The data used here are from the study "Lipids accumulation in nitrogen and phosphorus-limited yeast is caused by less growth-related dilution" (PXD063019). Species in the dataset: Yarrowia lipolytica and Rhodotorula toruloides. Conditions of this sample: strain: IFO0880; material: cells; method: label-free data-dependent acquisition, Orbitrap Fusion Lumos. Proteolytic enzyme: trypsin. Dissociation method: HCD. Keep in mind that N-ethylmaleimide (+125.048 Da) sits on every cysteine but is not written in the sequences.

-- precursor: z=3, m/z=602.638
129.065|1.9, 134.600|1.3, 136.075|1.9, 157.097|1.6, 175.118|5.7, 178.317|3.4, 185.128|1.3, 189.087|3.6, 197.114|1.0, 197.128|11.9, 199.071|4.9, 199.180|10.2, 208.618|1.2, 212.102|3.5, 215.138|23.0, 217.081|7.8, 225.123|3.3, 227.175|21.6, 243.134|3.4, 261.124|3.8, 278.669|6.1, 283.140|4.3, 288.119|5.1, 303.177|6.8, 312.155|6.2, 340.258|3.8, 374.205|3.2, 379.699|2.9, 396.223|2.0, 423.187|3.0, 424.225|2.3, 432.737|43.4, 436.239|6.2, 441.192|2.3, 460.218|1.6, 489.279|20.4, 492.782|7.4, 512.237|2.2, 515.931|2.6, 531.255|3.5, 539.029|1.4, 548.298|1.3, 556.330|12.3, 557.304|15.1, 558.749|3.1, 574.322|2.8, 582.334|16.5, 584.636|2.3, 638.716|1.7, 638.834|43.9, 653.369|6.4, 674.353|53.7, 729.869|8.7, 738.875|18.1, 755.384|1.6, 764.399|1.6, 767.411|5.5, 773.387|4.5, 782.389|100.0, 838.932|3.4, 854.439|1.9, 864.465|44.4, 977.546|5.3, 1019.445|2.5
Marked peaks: y1 +R (175.118) | y4 +PQR (556.330) | y4^2+ (278.669) | y6^2+ +SD (379.699) | y7^2+ +L (436.239) | y8^2+ +I (492.782) | y9^2+ +E (557.304) | y10^2+ +Y (638.834) | y11^2+ +A (674.353) | y12^2+ +E (738.875) | y13^2+ +S (782.389) | y14^2+ +I (838.932) | b2 +EI (243.134) | y7-17 (854.439) | y9-18^2+ (548.298) | y12-18^2+ (729.869) | y13-18^2+ (773.387) | b2-18 (225.123) | b3-18 (312.155) | b4-18 (441.192) | b5-18 (512.237) | a2 (215.138) | internal-SE-28 (189.087) | internal-SE-18 (199.071) | internal-SE (217.081) | internal-SEA (288.119) | immonium Y (136.075)
Hits:
- EISEAYEILSDPQRR [secure, 99%]
Molecular formula: C77H124N22O28; Theoretical neutral mass: 1804.8955 Da; Matched intensity: 58%; Bond coverage: 11 of 14; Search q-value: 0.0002; Order not fixed by the main ion series: S10-D11, P12-R14
Likely also present: LILPNAPPNVR, 2+, precursor 602.36. Ions: b2 (227.175) | b3 (340.258) | y5 (582.334) | y6 (653.369) | y7 (767.411) | y8 (864.465) | y9 (977.546)